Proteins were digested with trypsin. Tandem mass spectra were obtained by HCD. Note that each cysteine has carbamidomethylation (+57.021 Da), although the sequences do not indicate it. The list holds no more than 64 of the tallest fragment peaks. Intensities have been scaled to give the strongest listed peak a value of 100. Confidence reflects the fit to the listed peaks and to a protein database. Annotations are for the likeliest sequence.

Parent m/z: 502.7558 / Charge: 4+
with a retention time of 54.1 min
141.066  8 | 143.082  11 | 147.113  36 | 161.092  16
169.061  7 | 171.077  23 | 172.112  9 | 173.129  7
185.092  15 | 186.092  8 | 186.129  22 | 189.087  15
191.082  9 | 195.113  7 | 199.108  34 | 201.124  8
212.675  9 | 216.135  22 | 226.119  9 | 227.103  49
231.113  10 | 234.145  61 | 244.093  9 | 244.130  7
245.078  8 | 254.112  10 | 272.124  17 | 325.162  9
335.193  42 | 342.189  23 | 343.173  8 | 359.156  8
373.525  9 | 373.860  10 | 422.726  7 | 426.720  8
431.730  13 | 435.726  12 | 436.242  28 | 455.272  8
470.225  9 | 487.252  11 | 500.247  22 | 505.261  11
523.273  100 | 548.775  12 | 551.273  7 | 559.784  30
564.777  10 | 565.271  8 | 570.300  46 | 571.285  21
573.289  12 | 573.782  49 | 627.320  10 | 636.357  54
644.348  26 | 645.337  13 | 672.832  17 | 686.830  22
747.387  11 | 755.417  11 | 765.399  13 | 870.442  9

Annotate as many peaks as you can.
147.113 is y1 +K; 234.145 is y2 +S; 335.193 is y3 +T; 436.242 is y4 +T; 523.273 is y5 +S; 636.357 is y6 +I; 765.399 is y7 +E; 431.730 is y8^2 +P; 505.261 is y9^2 +F; 342.189 is b3 +ANR; 455.272 is b4 +L; 570.300 is b5 +D; 627.320 is b6 +G; 755.417 is b7 +K; 870.442 is b8 +N[+0.9840]; 435.726 is b8^2; 500.247 is b9^2 +E; 573.782 is b10^2 +F; 686.830 is b12^2 +PE; 216.135 is y2-H2O; 747.387 is y7-H2O; 422.726 is y8-H2O^2; 169.061 is b2-NH3; 325.162 is b3-NH3; 426.720 is b8-H2O^2; 564.777 is b10-H2O^2; 565.271 is b10-NH3^2; 161.092 is int(ST-CO); 171.077 is int(ST-H2O); 173.129 is int(IS-CO); 189.087 is int(ST); 199.108 is int(PE-CO); 201.124 is int(IS); 227.103 is int(PE); 244.130 is int(KN[+0.9840]); 245.078 is int(N[+0.9840]E); 487.252 is int(FPEI)

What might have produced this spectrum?
ANRLDGKN[+0.9840]EFPEISTTSK
Certainty: 0.99

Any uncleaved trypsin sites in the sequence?
No cut occurred after R3 and K7, so the count is 2.

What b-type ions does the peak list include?
b3, b4, b5, b6, b7, b8, b9, b10 and b12.

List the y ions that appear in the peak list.
y1, y2, y3, y4, y5, y6, y7, y8 and y9.

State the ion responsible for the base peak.
m/z: 523.273 | Ion: y5 | Description: the last 5 residues (STTSK), charge 1+